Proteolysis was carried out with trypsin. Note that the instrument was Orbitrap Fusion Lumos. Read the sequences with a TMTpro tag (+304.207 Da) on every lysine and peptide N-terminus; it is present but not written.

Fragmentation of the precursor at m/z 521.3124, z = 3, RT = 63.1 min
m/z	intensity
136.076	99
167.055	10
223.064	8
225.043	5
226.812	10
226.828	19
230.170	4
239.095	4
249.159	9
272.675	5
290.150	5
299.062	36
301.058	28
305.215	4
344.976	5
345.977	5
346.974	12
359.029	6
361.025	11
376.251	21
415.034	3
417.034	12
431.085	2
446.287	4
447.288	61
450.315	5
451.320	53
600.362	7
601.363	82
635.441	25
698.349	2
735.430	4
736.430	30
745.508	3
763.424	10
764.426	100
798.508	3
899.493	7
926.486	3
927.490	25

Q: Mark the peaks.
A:
mz,ion
764.426,b5
136.076,immonium Y
601.363,b4
447.288,b2
451.320,y1
736.430,a5
635.441,y3
927.490,b6
376.251,b1
899.493,a6
305.215,intact tag
798.508,y4

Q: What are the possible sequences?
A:
- AAPGYYLAK (almost certain, 99%)

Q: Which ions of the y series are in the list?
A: y1, y3 and y4.

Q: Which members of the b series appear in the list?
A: b1, b2, b4, b5 and b6.